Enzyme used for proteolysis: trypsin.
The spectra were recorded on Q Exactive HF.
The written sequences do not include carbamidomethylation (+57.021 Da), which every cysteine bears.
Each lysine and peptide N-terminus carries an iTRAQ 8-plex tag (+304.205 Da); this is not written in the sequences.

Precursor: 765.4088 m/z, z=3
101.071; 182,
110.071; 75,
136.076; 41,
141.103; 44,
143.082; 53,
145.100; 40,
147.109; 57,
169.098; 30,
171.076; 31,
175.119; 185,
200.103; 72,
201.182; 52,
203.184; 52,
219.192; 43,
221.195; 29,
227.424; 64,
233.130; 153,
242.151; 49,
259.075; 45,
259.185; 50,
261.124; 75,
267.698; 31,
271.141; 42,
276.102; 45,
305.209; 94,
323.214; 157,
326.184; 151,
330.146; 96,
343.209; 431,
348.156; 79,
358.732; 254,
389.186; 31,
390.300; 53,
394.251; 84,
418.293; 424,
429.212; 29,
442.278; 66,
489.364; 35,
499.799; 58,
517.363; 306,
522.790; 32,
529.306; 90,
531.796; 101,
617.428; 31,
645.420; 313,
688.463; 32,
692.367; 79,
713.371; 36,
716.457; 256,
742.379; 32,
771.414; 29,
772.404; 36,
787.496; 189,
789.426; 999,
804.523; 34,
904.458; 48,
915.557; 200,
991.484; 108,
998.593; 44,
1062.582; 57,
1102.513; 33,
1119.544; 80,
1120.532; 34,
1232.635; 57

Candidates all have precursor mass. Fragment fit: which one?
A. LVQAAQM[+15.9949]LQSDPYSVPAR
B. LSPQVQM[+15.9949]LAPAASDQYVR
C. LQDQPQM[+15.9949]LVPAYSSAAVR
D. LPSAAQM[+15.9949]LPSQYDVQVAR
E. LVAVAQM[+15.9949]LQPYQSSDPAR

Selected: A, LVQAAQM[+15.9949]LQSDPYSVPAR. Matching b and y ions: 17 for A, 2 for B, 3 for C, 2 for D and 4 for E.

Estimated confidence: confident, 99%
Peak labels: 175.119 y1, 343.209 y3, 442.278 y4, 529.306 y5, 692.367 y6, 789.426 y7, 904.458 y8, 991.484 y9, 1119.544 y10, 1232.635 y11, 418.293 b1, 517.363 b2, 645.420 b3, 716.457 b4, 787.496 b5, 915.557 b6, 1062.582 b7, 326.184 y3-NH3, 771.414 y7-H2O, 772.404 y7-NH3, 1102.513 y10-NH3, 998.593 b7-CH4SO, 390.300 a1, 489.364 a2, 617.428 a3, 688.463 a4, 141.103 internal PA-CO, 143.082 internal AA, 169.098 internal PA, 200.103 internal QA, 233.130 internal M[+15.9949]L-CO, 242.151 internal LQ, 261.124 internal M[+15.9949]L, 271.141 internal QAA, 276.102 internal QM[+15.9949], 330.146 internal PYS-H2O, 348.156 internal PYS, 389.186 internal QM[+15.9949]L, 101.071 imm Q, 136.076 imm Y